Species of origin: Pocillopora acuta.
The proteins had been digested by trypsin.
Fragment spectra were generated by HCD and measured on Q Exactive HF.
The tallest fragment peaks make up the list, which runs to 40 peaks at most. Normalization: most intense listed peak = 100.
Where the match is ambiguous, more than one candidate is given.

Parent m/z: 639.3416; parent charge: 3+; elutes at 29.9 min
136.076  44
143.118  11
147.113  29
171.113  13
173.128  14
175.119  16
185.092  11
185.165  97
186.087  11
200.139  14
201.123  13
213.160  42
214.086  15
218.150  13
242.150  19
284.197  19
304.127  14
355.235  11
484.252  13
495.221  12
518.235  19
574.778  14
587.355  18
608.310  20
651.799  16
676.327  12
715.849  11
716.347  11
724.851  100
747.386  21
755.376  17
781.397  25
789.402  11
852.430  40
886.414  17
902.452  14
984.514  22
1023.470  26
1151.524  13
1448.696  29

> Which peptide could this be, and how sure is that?
IVAALPSIQHC(+57.02)LEHEAK (99%)

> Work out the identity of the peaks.
724.851 [y12^2]; 185.165 [a2]; 213.160 [b2]; 852.430 [y15^2]; 1448.696 [y12]; 147.113 [y1]; 1023.470 [y8]; 781.397 [y13^2]; 284.197 [b3]; 242.150 [int. IQ]; 886.414 [y7]; 200.139 [y2-H2O]; 201.123 [y2-NH3]; 1151.524 [y9]; 484.252 [y4]; 218.150 [y2]; 171.113 [int. VA]; 676.327 [y11^2]; 355.235 [b4]; 716.347 [y12-H2O^2 isotope]; 143.118 [int. VA-CO]; 715.849 [y12-H2O^2]; 185.092 [int. PS]

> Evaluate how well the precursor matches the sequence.
Theory gives m/z 639.3401; the error is then +2.3 ppm.

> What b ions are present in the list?
b2, b3 and b4.

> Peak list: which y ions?
y1, y2, y4, y7, y8, y9, y11, y12, y13 and y15.

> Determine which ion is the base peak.
Identity of m/z 724.851: y12^2 - the last 12 residues (PSIQHCLEHEAK), charge 2+.